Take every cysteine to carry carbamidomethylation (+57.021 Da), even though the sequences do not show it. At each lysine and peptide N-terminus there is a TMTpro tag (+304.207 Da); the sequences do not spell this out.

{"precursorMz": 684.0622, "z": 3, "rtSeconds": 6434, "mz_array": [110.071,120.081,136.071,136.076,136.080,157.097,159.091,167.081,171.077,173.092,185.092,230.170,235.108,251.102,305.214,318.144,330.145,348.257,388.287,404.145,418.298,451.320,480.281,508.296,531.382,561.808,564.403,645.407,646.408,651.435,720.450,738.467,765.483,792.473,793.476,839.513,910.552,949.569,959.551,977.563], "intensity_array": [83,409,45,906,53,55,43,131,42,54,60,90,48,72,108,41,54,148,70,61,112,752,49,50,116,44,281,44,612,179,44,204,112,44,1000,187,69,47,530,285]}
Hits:
#1 LIDFPSYATSSIK	99%
Molecular formula: C83[13C]14H154N16[15N]4O27 | Error: +0.2 ppm | Share of listed intensity explained: 87% | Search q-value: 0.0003 | Neutral mass: 2049.165 Da | Residues whose order the peaks leave open: P5-S6
Peak assignments:
  451.320 y1
  564.403 y2
  651.435 y3
  738.467 y4
  839.513 y5
  910.552 y6
  418.298 b1
  531.382 b2
  646.408 b3
  793.476 b4
  977.563 b6
  720.450 y4-H2O
  959.551 b6-H2O
  765.483 a4
  949.569 a6
  157.097 internal PS-CO
  167.081 internal PS-H2O
  173.092 internal AT
  185.092 internal PS
  235.108 internal YA
  251.102 internal SY
  120.081 imm. F
  136.076 imm. Y
  305.214 cleaved tag

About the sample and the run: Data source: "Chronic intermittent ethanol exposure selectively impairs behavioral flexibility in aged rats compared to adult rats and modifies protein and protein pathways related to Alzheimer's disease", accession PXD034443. Source organism: Rattus norvegicus. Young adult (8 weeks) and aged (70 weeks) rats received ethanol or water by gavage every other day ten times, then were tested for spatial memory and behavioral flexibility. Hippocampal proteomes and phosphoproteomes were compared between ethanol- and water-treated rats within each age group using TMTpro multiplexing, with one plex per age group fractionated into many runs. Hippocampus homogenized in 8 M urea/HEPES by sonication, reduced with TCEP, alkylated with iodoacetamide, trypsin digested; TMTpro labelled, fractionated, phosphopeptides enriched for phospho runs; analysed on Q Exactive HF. Sample conditions: material: hippocampus; time: aged (70 weeks old at start); extract: phosphopeptide enrichment; tmt mix: ethanol gavage and water gavage rats; fraction: 5. Enzyme: trypsin. Acquisition instrument: Q Exactive HF.